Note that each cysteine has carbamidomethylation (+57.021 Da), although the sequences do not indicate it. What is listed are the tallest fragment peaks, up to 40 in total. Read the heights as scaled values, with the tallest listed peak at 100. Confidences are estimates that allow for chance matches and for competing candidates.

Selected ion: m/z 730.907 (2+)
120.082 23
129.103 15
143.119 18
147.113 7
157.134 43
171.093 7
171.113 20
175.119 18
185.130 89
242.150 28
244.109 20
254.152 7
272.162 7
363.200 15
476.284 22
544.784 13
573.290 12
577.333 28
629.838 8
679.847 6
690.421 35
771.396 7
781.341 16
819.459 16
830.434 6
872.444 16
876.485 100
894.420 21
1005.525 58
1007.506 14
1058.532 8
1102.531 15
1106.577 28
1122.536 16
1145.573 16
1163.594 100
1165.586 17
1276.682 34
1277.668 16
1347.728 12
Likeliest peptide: IALGTEGELTLTSR (very high, 99%)
Modified residues: none
Chemical formula: C62H109N17O23
Theoretical neutral mass: 1459.7882 Da
Intensity explained: 77%
Cleavages seen: 12 of 13
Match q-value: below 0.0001
Protein: glucose-6-phosphate 1-epimerase (At5g57330, A0A178UC08)
Position in protein: 136-149
Observed mass: 1459.799 Da
Residues whose order the peaks leave open: T12-S13
Interpreted peaks: {"int(LG-CO)": 143.119, "a2": 157.134, "int(LG)": 171.113, "y1": 175.119, "b2": 185.130, "int(ALG)": 242.150, "int(LGT-H2O)": 254.152, "int(LGT)": 272.162, "y3": 363.200, "y4": 476.284, "y10-H2O^2+": 544.784, "y11-H2O^2+": 573.290, "y5": 577.333, "y12-H2O^2+": 629.838, "y6": 690.421, "b8": 771.396, "y7": 819.459, "y8": 876.485, "y9": 1005.525, "y10": 1106.577, "y11-H2O": 1145.573, "y11": 1163.594, "y12": 1276.682, "y13": 1347.728}

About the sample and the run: Organism(s): Arabidopsis thaliana. Sample details: strain: Col-0; genotype: wild type; material: seedlings (cotyledons); treatment: lincomycin; time: 6 days after sowing; extract: soluble protein fraction. Cleaved with trypsin. Note that the instrument was Q Exactive.